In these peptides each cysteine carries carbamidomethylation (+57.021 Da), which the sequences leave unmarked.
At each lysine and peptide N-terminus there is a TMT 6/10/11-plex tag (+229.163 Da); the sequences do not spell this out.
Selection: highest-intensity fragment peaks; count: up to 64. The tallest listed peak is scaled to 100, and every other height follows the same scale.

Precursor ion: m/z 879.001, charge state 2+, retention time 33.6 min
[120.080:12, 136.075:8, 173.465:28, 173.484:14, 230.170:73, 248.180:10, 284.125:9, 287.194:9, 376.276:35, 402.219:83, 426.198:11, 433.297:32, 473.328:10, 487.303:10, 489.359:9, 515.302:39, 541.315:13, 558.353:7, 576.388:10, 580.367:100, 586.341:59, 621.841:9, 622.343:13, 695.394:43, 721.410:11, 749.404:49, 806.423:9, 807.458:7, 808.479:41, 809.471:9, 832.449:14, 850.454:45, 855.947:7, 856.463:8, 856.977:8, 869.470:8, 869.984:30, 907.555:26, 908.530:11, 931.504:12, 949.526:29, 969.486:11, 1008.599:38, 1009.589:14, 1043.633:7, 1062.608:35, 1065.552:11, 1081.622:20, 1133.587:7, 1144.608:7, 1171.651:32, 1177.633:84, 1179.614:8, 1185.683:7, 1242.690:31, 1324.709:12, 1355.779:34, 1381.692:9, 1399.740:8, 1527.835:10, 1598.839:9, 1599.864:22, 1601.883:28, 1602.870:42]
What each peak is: 580.37 y3, 1177.63 b9, 402.22 b2, 230.17 intact tag, 586.34 b4, 749.40 b5, 850.45 b6, 695.39 y4, 808.48 y5, 515.30 b3, 1008.60 y7, 376.28 y1, 1062.61 b8, 1355.78 y10, 433.30 y2, 1171.65 y8, 1242.69 y9, 869.98 precursor-H2O^2+, 949.53 b7, 907.56 y6, 832.45 b6-H2O, 622.34 y9^2+ iso1, 1324.71 b10, 931.50 b7-H2O, 120.08 imm(F), 721.41 a5, 487.30 a3, 287.19 b1, 621.84 y9^2+, 136.08 imm(Y)
Best match: GDIAYTVLDFGK
ID confidence: 0.99
Chemical formula: C76[13C]8H131N15[15N]2O23
Calculated mass: 1755.9813 Da
Intensity explained: 72%
Backbone bonds with an ion: 11 of 11
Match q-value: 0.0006
Protein: Phosphoglycerate dehydrogenase (CHLRE_07g344400v5, A0A2K3DKV5)
Order taken from the database: none

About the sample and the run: The sample was prepared from Chlamydomonas reinhardtii. The sample: material: extracellular vesicles from culture medium. Protease for the digest: trypsin. MS instrument: Orbitrap Fusion | fragmentation: HCD.